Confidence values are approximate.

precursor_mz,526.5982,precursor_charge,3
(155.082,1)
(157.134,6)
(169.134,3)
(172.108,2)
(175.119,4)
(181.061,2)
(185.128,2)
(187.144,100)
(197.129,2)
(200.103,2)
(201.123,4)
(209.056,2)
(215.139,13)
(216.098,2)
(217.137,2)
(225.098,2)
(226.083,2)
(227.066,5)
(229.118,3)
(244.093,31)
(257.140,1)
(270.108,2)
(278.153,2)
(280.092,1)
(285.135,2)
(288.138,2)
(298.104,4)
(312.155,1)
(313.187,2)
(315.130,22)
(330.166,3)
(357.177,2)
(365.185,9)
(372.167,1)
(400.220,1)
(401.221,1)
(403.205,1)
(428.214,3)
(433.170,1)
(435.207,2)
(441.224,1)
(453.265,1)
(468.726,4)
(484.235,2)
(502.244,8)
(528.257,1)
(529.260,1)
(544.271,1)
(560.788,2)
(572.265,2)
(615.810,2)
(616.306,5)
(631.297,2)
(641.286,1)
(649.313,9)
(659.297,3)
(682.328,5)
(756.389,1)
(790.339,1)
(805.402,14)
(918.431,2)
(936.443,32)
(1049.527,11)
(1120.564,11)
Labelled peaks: 278.153 y2 +MK, 365.185 y3 +S, 502.244 y4 +H, 649.313 y5 +F, 805.402 y6 +K[Formyl], 403.205 y6(2+), 936.443 y7 +M, 468.726 y7(2+), 1049.527 y8 +I, 1120.564 y9 +A, 560.788 y9(2+), 682.328 y11(2+) +DQ, 215.139 b2 +TL, 330.166 b3 +D, 529.260 b5 +QA, 484.235 y4-H2O, 631.297 y5-H2O, 918.431 y7-H2O, 615.810 y10-H2O(2+), 616.306 y10-NH3(2+), 197.129 b2-H2O, 312.155 b3-H2O, 187.144 a2, 157.134 internal AI-CO, 172.108 internal QA-CO, 185.128 internal AI, 200.103 internal QA, 201.123 internal LD-CO, 216.098 internal DQ-CO, 225.098 internal HS, 229.118 internal LD, 244.093 internal DQ, 257.140 internal FH-CO, 285.135 internal FH, 288.138 internal MK[Formyl], 313.187 internal QAI, 315.130 internal DQA, 357.177 internal LDQ, 372.167 internal FHS, 401.221 internal IMK[Formyl], 428.214 internal LDQA, 435.207 internal MK[Formyl]F, 441.224 internal K[Formyl]FH, 528.257 internal K[Formyl]FHS, 572.265 internal MK[Formyl]FH
Rank 1: TLDQAIMK[Formyl]FHSMK (0.90)
Modifications: formylation on K8 | Error: -0.9 ppm | Bonds covered: 10 of 12 | Source protein: DNA repair protein RAD50 (RAD50, Q92878) | Residues: 1127-1139 | Residues the ladder does not order: T1-L2, M12-K13

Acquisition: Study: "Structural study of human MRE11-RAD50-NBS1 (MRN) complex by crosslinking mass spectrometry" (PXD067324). In terms of species, the sample is from Homo sapiens. The sample: material: purified recombinant MRN complex with ATM and DNA; strain: Expi293F (expression host); treatment: BS3 crosslinking with 80 bp dsDNA, ATP and ATM; extract: in-gel trypsin digest. The peptides result from digestion with trypsin. Spectra from Orbitrap Exploris 480. Note that fragments of known charge are reported as if singly charged.